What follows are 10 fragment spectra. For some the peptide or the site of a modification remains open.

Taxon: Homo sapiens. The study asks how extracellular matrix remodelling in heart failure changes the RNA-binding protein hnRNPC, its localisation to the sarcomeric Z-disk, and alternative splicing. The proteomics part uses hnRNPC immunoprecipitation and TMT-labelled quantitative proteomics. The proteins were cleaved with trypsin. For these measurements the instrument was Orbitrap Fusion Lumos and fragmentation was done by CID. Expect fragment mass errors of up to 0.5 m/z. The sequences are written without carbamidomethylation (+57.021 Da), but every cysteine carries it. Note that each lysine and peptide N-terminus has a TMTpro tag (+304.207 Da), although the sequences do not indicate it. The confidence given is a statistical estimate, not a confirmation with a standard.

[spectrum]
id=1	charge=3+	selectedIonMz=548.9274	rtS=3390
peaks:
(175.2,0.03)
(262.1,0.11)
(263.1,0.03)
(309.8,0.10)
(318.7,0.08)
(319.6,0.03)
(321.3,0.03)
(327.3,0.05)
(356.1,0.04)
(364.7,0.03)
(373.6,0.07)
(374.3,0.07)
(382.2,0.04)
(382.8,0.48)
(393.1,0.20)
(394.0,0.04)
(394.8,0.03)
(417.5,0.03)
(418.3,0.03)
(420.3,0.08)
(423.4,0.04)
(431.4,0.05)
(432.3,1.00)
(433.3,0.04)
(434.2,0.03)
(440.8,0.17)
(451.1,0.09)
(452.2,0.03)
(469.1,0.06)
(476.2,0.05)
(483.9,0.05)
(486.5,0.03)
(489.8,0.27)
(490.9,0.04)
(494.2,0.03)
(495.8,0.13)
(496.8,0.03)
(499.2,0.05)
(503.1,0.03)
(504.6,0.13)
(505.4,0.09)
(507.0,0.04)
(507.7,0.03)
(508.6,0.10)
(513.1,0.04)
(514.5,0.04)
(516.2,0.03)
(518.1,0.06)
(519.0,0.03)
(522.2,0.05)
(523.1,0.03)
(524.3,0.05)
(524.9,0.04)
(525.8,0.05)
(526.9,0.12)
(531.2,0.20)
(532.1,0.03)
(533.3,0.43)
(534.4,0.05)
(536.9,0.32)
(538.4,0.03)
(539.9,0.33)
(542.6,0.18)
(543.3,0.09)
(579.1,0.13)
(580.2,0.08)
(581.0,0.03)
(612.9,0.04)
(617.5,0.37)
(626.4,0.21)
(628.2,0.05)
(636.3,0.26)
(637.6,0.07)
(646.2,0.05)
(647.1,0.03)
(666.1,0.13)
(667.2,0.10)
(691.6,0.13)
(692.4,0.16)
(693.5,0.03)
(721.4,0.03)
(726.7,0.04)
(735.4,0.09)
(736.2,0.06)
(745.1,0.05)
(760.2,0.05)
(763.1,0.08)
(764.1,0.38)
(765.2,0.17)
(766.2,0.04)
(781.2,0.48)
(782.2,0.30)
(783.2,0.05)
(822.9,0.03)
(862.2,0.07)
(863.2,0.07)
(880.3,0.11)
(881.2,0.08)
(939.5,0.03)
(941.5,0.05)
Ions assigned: [(262.1, "y2"), (393.1, "y3"), (579.1, "y4"), (666.1, "y5"), (781.2, "y6"), (880.3, "y7"), (440.8, "y7++"), (504.6, "y8++"), (636.3, "b3"), (318.7, "b3++"), (432.3, "b5++"), (489.8, "b6++"), (533.3, "b7++"), (626.4, "b8++"), (691.6, "b9++"), (735.4, "b10++"), (617.5, "b8-H2O++"), (382.8, "b4++ or y6-NH3++"), (764.1, "b4 or y6-NH3"), (542.6, "p-H2O+++"), (394.0, "y3 iso1"), (782.2, "y6 iso1")]
Proposed sequence: DSEQVDSWMSR with an M+1 precursor
Reliability: 99%
Other contenders: none

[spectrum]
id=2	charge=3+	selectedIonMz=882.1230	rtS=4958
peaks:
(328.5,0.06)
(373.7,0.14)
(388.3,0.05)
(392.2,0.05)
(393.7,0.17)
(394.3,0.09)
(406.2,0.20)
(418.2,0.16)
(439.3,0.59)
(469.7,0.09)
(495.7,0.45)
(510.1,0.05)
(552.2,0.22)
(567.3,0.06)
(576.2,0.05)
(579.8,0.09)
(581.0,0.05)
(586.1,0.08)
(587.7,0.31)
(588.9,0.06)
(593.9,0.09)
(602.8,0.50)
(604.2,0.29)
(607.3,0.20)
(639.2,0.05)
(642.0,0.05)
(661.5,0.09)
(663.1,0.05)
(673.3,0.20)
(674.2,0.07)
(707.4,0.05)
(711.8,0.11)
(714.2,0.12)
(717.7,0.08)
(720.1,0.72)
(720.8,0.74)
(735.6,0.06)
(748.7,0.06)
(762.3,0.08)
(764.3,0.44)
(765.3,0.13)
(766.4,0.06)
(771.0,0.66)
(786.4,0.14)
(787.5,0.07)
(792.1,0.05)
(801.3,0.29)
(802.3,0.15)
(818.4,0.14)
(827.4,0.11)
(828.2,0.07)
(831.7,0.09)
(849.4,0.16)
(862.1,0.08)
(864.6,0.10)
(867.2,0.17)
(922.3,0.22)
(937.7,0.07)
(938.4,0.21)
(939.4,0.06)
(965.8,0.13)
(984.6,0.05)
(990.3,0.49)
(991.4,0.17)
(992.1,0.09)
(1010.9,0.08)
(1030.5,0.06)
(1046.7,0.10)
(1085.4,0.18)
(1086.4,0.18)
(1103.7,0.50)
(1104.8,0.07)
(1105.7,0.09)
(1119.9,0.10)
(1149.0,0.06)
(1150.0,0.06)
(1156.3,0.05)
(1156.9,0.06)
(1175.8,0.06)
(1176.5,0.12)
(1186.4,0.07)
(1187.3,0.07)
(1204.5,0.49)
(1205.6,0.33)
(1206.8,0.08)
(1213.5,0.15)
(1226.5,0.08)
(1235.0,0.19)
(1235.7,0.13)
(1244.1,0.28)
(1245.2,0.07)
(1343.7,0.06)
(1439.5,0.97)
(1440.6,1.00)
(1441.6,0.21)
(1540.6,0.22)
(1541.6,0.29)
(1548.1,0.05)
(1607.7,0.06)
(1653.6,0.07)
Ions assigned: [(510.1, "y4"), (567.3, "y5"), (714.2, "y6"), (801.3, "y7"), (938.4, "y8"), (469.7, "y8++"), (1085.4, "y9"), (1213.5, "y11"), (607.3, "y11++"), (1439.5, "y13"), (720.8, "y13++"), (1540.6, "y14"), (1653.6, "y15"), (827.4, "y15++"), (1119.9, "y20++"), (406.2, "b1"), (604.2, "b3"), (764.3, "b4"), (439.3, "b5++"), (990.3, "b6"), (495.7, "b6++"), (1103.7, "b7"), (1204.5, "b8"), (602.8, "b8++"), (922.3, "b14++"), (965.8, "b15++"), (1149.0, "b18++"), (1235.0, "b20++"), (818.4, "y15-H2O++"), (576.2, "a3"), (849.4, "a5"), (1176.5, "a8"), (552.2, "b7++ or y15+++"), (771.0, "y14++ or b12-H2O++"), (765.3, "b4 iso1"), (802.3, "y7 iso1"), (939.4, "y8 iso1"), (991.4, "b6 iso1"), (1104.8, "b7 iso1"), (1205.6, "b8 iso1"), (1440.6, "y13 iso1")]
Proposed sequence: TPTCLLLTPEGAFHSFGYTAR with an M+1 precursor
Reliability: 99%
Other contenders: none

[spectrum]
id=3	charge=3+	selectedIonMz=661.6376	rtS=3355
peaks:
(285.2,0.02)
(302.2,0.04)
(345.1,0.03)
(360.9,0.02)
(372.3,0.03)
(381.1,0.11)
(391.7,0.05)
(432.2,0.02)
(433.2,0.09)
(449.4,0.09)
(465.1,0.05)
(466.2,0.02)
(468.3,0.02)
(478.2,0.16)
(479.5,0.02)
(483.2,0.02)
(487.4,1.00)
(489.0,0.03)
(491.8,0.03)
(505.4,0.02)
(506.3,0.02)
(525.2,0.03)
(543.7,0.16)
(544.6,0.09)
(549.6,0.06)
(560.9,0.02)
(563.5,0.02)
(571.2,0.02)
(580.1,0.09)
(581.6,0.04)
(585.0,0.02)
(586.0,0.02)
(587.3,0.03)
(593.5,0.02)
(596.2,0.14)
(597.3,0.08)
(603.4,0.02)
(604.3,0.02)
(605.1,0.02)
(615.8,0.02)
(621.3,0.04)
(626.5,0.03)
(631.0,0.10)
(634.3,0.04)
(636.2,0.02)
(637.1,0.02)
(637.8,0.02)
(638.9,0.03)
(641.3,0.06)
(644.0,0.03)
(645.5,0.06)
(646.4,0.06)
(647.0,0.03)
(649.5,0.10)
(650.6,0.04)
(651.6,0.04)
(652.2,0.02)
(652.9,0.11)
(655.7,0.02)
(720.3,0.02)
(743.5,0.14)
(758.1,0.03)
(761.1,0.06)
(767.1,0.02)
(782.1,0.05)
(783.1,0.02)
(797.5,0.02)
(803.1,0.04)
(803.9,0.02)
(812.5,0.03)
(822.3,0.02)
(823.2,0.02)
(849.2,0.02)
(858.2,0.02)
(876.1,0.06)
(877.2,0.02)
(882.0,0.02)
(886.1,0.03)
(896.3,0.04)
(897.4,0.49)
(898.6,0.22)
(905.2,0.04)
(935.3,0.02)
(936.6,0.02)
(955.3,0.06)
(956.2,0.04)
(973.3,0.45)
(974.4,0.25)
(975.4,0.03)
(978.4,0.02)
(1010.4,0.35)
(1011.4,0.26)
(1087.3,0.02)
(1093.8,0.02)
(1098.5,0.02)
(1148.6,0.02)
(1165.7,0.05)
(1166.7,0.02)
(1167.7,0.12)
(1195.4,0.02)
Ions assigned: [(381.1, "y6++"), (973.3, "y8"), (487.4, "y8++"), (543.7, "y9++"), (433.2, "b1"), (596.2, "b2"), (897.4, "b4"), (449.4, "b4++"), (1010.4, "b5"), (478.2, "y8-H2O++"), (974.4, "y8 iso1"), (1011.4, "b5 iso1")]
Proposed sequence: QYWDIPDGTDCH[Oxidation]R
Reliability: 70%
Other contenders: other (30%)

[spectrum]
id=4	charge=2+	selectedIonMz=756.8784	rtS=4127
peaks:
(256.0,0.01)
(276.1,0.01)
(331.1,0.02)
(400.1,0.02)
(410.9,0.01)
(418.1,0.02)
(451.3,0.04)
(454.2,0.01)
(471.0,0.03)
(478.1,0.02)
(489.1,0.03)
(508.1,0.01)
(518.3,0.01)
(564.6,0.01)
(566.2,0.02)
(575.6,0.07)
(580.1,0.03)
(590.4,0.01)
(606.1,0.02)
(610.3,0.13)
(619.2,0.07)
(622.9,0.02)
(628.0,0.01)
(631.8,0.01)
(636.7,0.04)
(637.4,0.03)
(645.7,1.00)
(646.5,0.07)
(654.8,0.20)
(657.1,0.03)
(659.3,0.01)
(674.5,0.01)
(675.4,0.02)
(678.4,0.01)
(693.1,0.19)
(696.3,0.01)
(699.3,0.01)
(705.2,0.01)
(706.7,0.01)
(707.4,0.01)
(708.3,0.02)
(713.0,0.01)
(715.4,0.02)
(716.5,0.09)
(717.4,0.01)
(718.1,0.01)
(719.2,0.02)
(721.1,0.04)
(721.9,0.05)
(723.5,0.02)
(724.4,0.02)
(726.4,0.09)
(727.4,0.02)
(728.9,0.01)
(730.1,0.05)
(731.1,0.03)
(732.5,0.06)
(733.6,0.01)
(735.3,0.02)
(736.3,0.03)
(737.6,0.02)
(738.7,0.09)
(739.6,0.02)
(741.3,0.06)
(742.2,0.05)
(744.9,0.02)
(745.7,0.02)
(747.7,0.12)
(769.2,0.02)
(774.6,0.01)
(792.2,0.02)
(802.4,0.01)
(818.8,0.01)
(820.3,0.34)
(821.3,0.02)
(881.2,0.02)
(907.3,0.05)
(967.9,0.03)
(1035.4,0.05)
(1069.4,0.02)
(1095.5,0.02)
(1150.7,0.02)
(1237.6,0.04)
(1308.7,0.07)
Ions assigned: [(606.1, "y5"), (693.1, "y6"), (792.2, "y7"), (418.1, "b1"), (820.3, "b5"), (907.3, "b6"), (1035.4, "b7"), (1237.6, "b9"), (1308.7, "b10"), (747.7, "p-H2O++"), (821.3, "b5 iso1")]
Proposed sequence: IDSTVSQDSAW
Reliability: 99%
Other contenders: none

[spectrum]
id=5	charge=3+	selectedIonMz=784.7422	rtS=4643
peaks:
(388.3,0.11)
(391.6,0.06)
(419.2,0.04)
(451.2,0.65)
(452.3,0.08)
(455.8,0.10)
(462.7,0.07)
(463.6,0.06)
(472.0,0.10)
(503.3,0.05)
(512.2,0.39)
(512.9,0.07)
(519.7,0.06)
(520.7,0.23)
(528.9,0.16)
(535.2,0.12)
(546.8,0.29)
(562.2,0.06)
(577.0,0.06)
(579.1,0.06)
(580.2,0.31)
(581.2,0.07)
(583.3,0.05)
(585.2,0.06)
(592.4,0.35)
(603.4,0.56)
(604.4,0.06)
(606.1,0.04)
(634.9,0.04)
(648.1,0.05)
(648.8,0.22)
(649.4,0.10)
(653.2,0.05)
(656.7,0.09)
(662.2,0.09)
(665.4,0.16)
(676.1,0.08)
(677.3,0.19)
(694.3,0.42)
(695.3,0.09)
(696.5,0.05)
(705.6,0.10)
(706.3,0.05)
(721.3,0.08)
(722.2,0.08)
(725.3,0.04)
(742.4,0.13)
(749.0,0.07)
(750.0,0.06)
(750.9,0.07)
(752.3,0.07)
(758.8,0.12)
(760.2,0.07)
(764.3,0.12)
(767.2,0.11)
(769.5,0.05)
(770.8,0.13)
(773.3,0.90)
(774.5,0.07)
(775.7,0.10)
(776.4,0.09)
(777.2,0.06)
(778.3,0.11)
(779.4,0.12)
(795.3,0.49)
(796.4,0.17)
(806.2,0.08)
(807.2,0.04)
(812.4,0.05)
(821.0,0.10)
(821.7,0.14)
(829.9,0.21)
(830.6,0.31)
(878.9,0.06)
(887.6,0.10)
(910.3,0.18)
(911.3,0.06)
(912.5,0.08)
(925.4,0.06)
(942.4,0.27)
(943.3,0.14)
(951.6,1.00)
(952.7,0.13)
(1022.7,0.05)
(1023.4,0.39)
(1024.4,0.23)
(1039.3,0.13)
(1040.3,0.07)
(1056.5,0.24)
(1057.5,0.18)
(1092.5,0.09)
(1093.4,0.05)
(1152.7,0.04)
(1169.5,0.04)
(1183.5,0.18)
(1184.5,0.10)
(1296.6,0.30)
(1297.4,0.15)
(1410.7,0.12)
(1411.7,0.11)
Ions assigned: [(451.2, "y1"), (580.2, "y2"), (694.3, "y3"), (795.3, "y4"), (942.4, "y5"), (1056.5, "y6"), (1169.5, "y7"), (585.2, "y7++"), (665.4, "y8++"), (419.2, "b1"), (653.2, "b3"), (910.3, "b5"), (1023.4, "b6"), (512.2, "b6++"), (1183.5, "b7"), (592.4, "b7++"), (1296.6, "b8"), (648.8, "b8++"), (1410.7, "b9"), (779.4, "b10++"), (829.9, "b11++"), (951.6, "b13++"), (562.2, "y2-H2O"), (677.3, "y3-NH3"), (778.3, "y4-NH3"), (925.4, "y5-NH3"), (764.3, "b4-H2O"), (583.3, "b7-H2O++"), (821.0, "b11-H2O++"), (452.3, "y1 iso1"), (581.2, "y2 iso1"), (695.3, "y3 iso1"), (796.4, "y4 iso1"), (911.3, "b5 iso1"), (943.3, "y5 iso1"), (1024.4, "b6 iso1"), (1057.5, "y6 iso1"), (1184.5, "b7 iso1"), (1297.4, "b8 iso1"), (1411.7, "b9 iso1")]
Proposed sequence: NSFEQLCINFTNEK
Reliability: 99%
Other contenders: none

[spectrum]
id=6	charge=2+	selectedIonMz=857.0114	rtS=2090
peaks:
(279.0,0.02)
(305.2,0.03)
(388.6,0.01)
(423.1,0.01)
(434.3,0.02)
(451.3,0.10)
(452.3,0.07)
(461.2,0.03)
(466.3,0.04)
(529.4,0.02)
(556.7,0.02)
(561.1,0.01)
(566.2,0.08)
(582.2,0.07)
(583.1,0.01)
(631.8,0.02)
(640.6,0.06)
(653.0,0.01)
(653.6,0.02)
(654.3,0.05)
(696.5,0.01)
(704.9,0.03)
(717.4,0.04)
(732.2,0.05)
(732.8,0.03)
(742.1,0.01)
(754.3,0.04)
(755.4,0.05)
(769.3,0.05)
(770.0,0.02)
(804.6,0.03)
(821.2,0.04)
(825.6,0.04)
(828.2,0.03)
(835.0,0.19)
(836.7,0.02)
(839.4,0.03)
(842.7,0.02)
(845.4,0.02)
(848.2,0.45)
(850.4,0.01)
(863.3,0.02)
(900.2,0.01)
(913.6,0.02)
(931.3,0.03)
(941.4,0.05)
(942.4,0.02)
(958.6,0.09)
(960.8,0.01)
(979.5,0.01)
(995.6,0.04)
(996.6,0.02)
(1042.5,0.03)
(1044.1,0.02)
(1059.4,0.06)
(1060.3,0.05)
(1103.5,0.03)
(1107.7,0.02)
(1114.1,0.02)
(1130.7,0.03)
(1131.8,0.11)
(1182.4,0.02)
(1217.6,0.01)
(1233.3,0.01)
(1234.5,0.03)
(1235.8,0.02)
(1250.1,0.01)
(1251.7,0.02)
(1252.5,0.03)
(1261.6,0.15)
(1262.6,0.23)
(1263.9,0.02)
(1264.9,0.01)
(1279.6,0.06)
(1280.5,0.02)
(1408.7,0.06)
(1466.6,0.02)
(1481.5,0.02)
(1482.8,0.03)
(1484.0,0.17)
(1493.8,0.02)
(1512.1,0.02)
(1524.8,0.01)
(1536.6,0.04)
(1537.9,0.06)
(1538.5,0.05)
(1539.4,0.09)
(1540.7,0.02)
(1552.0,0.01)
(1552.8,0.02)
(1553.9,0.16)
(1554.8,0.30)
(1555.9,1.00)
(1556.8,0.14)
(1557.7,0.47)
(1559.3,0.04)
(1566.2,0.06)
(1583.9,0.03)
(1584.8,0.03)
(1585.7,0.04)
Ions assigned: [(451.3, "y1"), (582.2, "y2"), (754.3, "y4"), (995.6, "y6"), (1251.7, "y8"), (461.2, "b1"), (717.4, "b3"), (845.4, "b4"), (958.6, "b5"), (1059.4, "b6"), (1130.7, "b7"), (1261.6, "b8"), (941.4, "b5-NH3"), (1042.5, "b6-NH3"), (583.1, "y2 iso1"), (942.4, "b5-NH3 iso1"), (996.6, "y6 iso1")]
Proposed sequence: RQQQLTAMK with an M+1 precursor
Reliability: 99%
Other contenders: none

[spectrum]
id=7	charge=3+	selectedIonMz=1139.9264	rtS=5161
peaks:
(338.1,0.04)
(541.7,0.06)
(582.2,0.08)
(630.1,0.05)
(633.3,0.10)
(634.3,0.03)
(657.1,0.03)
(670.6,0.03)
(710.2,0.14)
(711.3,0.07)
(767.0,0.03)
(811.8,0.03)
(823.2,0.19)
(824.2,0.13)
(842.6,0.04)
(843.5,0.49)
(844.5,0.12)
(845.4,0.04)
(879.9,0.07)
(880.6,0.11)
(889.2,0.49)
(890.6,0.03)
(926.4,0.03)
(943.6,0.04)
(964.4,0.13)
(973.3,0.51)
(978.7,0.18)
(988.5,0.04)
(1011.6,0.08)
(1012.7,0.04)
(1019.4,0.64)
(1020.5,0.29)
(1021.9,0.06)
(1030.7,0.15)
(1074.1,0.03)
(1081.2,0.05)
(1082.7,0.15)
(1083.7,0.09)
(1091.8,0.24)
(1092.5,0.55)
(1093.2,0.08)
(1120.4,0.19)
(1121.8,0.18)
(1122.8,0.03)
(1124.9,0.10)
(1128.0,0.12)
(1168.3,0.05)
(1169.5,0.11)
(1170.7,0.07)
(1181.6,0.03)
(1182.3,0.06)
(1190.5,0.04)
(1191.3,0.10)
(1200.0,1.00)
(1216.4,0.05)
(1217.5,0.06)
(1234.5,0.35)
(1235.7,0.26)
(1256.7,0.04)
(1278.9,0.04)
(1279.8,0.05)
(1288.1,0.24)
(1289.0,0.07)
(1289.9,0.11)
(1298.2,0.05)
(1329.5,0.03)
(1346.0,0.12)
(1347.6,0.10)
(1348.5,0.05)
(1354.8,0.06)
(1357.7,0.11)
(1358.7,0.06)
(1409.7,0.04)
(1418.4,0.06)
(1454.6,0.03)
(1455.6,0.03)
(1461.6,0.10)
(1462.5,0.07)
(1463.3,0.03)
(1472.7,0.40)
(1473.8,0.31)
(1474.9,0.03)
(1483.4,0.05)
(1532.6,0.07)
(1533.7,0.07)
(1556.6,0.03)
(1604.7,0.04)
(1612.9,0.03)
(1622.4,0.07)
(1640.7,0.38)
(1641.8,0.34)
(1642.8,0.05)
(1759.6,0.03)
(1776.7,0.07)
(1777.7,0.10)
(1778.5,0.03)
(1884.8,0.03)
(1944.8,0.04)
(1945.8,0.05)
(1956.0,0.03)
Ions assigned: [(338.1, "y2"), (582.2, "y4"), (710.2, "y5"), (823.2, "y6"), (1019.4, "y8"), (1120.4, "y9"), (1234.5, "y10"), (1347.6, "y11"), (1533.7, "y13"), (1777.7, "y15"), (889.2, "y15++"), (973.3, "y17++"), (1030.7, "y18++"), (1124.9, "y20++"), (1288.1, "y24++"), (633.3, "b3"), (843.5, "b5"), (1011.6, "b7"), (1082.7, "b8"), (1169.5, "b9"), (1256.7, "b10"), (1357.7, "b11"), (1472.7, "b12"), (1640.7, "b14"), (1884.8, "b16"), (1956.0, "b17"), (978.7, "b17++"), (1092.5, "b19++"), (1200.0, "b21++"), (1298.2, "b23++"), (1354.8, "b24++"), (1483.4, "b26++"), (1622.4, "b28++"), (1217.5, "y10-NH3"), (1329.5, "y11-H2O"), (964.4, "y17-H2O++"), (1454.6, "b12-H2O"), (1455.6, "b12-NH3"), (811.8, "b14-H2O++"), (1191.3, "b21-H2O++"), (1409.7, "b25-H2O++"), (634.3, "b3 iso1"), (711.3, "y5 iso1"), (824.2, "y6 iso1"), (844.5, "b5 iso1"), (1012.7, "b7 iso1"), (1020.5, "y8 iso1"), (1083.7, "b8 iso1"), (1170.7, "b9 iso1"), (1348.5, "y11 iso1"), (1358.7, "b11 iso1"), (1473.8, "b12 iso1"), (1641.8, "b14 iso1")]
Proposed sequence: ITNPLPAASSTDPAPFAN[Deamidated]INTPVLQEDYR
Reliability: 65%
Other contenders: ITNPLPAASSTDPAPFANIN[Deamidated]TPVLQEDYR (5%); other (30%)

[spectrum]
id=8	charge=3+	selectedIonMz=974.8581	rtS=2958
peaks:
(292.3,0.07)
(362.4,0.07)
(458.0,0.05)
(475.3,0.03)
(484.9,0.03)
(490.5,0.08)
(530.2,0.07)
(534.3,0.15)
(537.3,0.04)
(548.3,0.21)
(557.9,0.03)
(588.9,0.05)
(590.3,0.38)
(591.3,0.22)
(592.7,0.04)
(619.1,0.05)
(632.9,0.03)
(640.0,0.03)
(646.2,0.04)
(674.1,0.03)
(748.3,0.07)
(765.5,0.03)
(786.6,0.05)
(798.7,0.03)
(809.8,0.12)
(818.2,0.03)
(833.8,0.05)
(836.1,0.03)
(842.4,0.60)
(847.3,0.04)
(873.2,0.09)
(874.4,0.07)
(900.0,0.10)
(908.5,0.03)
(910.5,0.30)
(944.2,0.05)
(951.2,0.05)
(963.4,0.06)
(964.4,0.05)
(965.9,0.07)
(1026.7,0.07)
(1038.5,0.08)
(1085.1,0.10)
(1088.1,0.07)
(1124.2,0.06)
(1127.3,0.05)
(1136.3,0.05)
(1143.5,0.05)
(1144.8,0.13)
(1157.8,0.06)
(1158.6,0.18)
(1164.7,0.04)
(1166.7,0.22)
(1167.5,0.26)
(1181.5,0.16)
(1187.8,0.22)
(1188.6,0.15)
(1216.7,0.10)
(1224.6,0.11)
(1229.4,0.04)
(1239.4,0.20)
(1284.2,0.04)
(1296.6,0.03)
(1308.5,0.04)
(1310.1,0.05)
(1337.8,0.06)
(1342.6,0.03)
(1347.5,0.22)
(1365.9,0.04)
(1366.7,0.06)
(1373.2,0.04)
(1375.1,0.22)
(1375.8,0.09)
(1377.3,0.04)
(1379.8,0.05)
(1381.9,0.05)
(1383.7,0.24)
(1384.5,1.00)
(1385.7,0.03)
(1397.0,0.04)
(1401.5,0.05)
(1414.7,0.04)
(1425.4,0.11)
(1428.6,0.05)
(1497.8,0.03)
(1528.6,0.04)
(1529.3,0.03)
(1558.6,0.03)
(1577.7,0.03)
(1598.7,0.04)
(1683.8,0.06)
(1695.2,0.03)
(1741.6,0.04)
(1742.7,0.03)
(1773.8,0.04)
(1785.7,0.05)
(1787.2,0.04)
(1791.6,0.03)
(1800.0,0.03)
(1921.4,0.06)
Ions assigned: [(548.3, "y2"), (534.3, "y4++"), (1181.5, "y5"), (1296.6, "y6"), (1383.7, "y7"), (1497.8, "y8"), (1683.8, "y10"), (842.4, "y10++"), (900.0, "y11++"), (1038.5, "y13++"), (1088.1, "y14++"), (1167.5, "y16++"), (1224.6, "y17++"), (475.3, "b2"), (590.3, "b3"), (748.3, "b5"), (847.3, "b6"), (1239.4, "b9"), (1187.8, "b17++"), (530.2, "y2-H2O"), (1366.7, "y7-NH3"), (1308.5, "b10-H2O"), (1158.6, "y16-NH3++ or y16-H2O++")]
Proposed sequence: GIN[Deamidated]GTVNYDSVNSDNSKPK
Reliability: 95%
Other contenders: none

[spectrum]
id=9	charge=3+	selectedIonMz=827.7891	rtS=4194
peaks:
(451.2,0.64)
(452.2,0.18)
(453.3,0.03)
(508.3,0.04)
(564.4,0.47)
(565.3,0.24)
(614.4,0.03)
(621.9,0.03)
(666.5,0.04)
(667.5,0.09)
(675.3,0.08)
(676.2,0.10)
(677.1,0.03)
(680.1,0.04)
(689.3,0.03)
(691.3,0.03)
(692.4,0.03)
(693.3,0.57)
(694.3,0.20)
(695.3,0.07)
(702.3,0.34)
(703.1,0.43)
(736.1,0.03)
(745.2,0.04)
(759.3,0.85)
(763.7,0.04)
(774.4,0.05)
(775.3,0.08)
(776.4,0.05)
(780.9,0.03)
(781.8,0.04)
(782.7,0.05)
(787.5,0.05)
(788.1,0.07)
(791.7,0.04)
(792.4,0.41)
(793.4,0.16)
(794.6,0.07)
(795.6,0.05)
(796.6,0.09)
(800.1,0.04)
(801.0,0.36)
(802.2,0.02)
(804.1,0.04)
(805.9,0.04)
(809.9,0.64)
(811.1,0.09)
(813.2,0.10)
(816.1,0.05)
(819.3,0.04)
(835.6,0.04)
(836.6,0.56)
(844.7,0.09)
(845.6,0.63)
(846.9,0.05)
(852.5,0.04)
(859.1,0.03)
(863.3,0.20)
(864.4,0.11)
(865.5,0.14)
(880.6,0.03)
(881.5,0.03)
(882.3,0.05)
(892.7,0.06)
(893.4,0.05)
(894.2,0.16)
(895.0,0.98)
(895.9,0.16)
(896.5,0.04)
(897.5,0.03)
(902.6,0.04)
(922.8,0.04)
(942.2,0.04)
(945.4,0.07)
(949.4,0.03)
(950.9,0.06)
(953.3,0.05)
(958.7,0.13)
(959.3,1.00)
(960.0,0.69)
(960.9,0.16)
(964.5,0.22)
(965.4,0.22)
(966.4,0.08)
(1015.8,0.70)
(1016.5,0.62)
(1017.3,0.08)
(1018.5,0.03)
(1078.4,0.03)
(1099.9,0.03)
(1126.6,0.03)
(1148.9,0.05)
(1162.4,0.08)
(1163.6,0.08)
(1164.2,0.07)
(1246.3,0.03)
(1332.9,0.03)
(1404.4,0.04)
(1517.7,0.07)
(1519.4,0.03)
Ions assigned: [(451.2, "y1"), (564.4, "y2"), (693.3, "y3"), (792.4, "y4"), (863.3, "y5"), (964.5, "y6"), (960.0, "y14++"), (691.3, "b3"), (702.3, "b9++"), (759.3, "b10++"), (809.9, "b11++"), (844.7, "b12++"), (894.2, "b13++"), (959.3, "b14++"), (1015.8, "b15++"), (675.3, "y3-H2O"), (774.4, "y4-H2O"), (452.2, "y1 iso1"), (694.3, "y3 iso1"), (793.4, "y4 iso1"), (864.4, "y5 iso1")]
Proposed sequence: RTEEGYYEAITAVELK with an M+1 precursor
Reliability: 99%
Other contenders: none

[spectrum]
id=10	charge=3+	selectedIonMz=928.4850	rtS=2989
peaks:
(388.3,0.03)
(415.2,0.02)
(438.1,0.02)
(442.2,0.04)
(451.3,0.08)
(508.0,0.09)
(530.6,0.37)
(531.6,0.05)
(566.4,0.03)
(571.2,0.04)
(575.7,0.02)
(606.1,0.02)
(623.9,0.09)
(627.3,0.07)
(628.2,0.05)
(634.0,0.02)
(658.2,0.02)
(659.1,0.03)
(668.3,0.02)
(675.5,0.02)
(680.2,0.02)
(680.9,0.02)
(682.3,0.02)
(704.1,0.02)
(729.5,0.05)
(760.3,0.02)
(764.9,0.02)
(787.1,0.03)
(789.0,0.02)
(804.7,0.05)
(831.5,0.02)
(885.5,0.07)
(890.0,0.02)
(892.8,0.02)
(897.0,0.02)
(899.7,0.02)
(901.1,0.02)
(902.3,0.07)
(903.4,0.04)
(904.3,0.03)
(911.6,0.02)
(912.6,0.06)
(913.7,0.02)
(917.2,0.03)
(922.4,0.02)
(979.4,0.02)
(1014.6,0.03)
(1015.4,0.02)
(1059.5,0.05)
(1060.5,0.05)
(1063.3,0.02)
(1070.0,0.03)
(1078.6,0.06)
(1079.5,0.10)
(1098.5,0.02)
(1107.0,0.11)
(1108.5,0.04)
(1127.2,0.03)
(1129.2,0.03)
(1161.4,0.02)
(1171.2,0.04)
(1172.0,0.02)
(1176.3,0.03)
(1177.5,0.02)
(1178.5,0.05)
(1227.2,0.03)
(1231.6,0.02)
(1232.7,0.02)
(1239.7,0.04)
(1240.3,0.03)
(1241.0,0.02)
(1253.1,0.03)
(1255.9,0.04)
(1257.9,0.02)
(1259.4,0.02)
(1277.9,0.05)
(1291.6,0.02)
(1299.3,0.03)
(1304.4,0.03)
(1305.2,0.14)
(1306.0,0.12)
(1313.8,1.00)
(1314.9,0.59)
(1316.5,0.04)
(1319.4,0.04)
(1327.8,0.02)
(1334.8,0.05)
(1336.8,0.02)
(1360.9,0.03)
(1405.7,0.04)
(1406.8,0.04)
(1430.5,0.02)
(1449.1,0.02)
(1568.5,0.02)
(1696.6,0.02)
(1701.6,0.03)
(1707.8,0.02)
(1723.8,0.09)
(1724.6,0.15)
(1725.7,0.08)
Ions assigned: [(885.5, "y12++"), (1107.0, "y16++"), (442.2, "b1"), (451.3, "b5++"), (1014.6, "b6"), (508.0, "b6++"), (1723.8, "b12"), (1078.6, "b13++"), (1127.2, "b14++"), (1255.9, "b16++"), (1305.2, "b17++"), (623.9, "b8-H2O++"), (530.6, "y11-H2O+++ or y6++")]
Proposed sequence: HESENLYSIACDKPQQ[Deamidated]VR
Reliability: 40%
Other contenders: HESENLYSIACDKPQ[Deamidated]QVR (35%); HESENLYSIACDKPQQVR with an M+1 precursor (10%)